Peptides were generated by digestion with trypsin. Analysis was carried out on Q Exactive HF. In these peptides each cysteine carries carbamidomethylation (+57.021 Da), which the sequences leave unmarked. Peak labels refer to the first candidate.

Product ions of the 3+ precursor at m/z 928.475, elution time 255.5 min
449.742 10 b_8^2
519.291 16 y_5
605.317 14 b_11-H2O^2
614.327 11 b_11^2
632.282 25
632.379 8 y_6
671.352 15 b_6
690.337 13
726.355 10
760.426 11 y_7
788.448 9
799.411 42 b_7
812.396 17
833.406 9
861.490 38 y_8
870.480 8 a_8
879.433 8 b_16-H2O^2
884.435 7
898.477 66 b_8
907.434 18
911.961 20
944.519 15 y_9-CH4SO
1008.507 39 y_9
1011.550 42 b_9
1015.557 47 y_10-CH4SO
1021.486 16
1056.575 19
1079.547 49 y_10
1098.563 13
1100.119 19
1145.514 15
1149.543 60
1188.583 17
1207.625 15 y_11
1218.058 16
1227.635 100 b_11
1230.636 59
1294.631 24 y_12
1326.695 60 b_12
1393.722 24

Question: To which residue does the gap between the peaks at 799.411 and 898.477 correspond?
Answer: The separation is 99.066, consistent with valine (V) at residue mass 99.068.

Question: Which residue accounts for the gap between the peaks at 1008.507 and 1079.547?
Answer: A residue mass of 71.037, that of alanine (A), matches the observed gap of 71.040.

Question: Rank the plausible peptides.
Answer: RISAQDQVLSEVYSQAM[+15.9949]TQLSAVSR - high